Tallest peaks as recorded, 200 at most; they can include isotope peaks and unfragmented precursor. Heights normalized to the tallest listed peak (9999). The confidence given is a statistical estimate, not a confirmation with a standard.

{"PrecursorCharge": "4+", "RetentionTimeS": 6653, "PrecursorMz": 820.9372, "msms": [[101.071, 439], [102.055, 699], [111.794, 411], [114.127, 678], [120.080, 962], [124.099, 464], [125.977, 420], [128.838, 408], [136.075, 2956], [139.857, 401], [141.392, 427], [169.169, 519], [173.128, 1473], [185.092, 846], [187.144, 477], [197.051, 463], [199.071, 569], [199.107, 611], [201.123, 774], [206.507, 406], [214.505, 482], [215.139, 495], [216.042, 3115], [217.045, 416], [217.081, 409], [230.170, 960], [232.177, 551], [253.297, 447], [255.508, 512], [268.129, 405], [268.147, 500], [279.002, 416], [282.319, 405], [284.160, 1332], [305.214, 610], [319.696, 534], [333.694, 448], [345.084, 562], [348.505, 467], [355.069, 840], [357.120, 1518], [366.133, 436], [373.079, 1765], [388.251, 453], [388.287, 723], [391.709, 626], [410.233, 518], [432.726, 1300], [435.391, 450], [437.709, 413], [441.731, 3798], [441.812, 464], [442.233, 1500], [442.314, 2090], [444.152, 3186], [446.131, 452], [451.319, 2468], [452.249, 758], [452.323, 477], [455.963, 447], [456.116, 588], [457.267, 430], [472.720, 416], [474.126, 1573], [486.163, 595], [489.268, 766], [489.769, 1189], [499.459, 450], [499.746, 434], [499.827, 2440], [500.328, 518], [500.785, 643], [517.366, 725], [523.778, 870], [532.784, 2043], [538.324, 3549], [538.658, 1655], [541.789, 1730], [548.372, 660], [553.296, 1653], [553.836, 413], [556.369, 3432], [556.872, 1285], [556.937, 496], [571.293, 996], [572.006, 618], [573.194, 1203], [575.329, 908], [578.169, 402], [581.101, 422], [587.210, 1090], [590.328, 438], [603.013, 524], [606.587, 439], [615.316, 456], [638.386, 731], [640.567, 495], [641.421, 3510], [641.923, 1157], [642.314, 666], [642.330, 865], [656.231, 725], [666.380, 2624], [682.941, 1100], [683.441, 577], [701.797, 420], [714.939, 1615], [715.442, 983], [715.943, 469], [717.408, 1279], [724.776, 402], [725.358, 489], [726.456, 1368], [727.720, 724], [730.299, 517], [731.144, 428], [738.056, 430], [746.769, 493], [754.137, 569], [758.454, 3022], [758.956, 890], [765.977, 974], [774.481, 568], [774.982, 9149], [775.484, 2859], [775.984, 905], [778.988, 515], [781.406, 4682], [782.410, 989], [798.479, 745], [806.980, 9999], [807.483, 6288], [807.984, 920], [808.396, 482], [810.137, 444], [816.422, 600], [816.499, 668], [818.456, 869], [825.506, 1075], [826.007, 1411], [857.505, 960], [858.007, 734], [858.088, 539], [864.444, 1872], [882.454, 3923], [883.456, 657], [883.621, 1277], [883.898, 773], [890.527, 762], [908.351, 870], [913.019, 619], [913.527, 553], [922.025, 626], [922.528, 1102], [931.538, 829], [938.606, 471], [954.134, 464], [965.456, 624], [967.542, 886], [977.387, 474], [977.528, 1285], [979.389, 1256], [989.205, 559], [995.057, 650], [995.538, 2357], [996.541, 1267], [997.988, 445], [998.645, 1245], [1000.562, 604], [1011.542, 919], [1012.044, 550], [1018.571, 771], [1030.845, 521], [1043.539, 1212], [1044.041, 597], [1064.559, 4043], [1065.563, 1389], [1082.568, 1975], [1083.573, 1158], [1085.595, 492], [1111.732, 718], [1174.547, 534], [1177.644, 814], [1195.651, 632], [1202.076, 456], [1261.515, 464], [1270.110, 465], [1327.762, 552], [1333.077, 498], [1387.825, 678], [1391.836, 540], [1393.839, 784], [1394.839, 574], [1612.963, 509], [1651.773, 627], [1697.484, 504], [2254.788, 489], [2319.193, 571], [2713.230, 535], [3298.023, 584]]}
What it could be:
1. [+304.2071]-M[+15.9949]TLDTLSIY[+79.9663]ETPSM[+15.9949]GLLDK[+304.2071]K[+304.2071] - 85%
2. [+304.2071]-M[+15.9949]TLDTLSIYET[+79.9663]PSM[+15.9949]GLLDK[+304.2071]K[+304.2071] - 10%
Same sequence; the site is what is uncertain.
Backbone bonds with an ion: 18 of 19
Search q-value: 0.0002
Protein's organism: Homo sapiens
Order taken from the database: G15-L16
Identified fragments, assuming the first: imm. E (102.055); imm. Y (136.075); int LS-28 (173.128); int PS (185.092); int TL-28 (187.144); int DT-18 (199.071); int TP (199.107); int LS (201.123); int TL (215.139); imm. Y(ph) (216.042); imm. Y(ph)+i (217.045); int DT (217.081); cleaved tag (305.214); int Y[+79.9663]E-28 (345.084); int Y[+79.9663]E-18 (355.069); int IY[+79.9663] (357.120); int Y[+79.9663]E (373.079); y2^2 (442.314); int SIY[+79.9663] (444.152); y1 (451.319); b1 (452.249); y1+i (452.323); int Y[+79.9663]ET-18 (456.116); int Y[+79.9663]ET (474.126); int IY[+79.9663]E (486.163); y3^2 (499.827); y3^2+i (500.328); y9^3 (538.324); y9^3+i (538.658); b2 (553.296); y4^2 (556.369); y4^2+i (556.872); y10^3 (572.006); int SIY[+79.9663]E (573.194); int IY[+79.9663]ET (587.210); int PSM[+15.9949]GLL (615.316); a3 (638.386); y6^2 (641.421); y6^2+i (641.923); b3 (666.380); y7-64^2 (682.941); y7-64^2+i (683.441); y7^2 (714.939); y7^2+i (715.442); y7^2+2i (715.943); b4-64 (717.408); y8-64^2 (726.456); y8^2 (758.454); y8^2+i (758.956); y9-64^2 (774.982); y9-64^2+i (775.484); y9-64^2+2i (775.984); b4 (781.406); b4+i (782.410); y9^2 (806.980); y9^2+i (807.483); y9^2+2i (807.984); b5-64 (818.456); y10-64^2 (825.506); y10-64^2+i (826.007); y10^2 (857.505); y10^2+i (858.007); b5-18 (864.444); b5 (882.454); b5+i (883.456); y2 (883.621); y11-18^2 (913.019); y11-18^2+i (913.527); y11^2 (922.025); y11^2+i (922.528); b6-64 (931.538); a6 (967.542); b6-18 (977.528); b6 (995.538); b6+i (996.541); y3 (998.645); y12-64^2 (1011.542); y12-64^2+i (1012.044); b7-64 (1018.571); y12^2 (1043.539); y12^2+i (1044.041); b7-18 (1064.559); b7-18+i (1065.563); b7 (1082.568); b7+i (1083.573); y4 (1111.732); b8-18 (1177.644); b8 (1195.651); y9 (1612.963)

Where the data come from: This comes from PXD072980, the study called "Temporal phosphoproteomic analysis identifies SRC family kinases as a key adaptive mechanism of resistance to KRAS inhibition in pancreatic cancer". Species: Homo sapiens. Conditions of this sample: material: pancreatic cancer cells. The proteins had been digested by trypsin. The measurements used Orbitrap Exploris 480 as the mass spectrometer and HCD for fragmentation.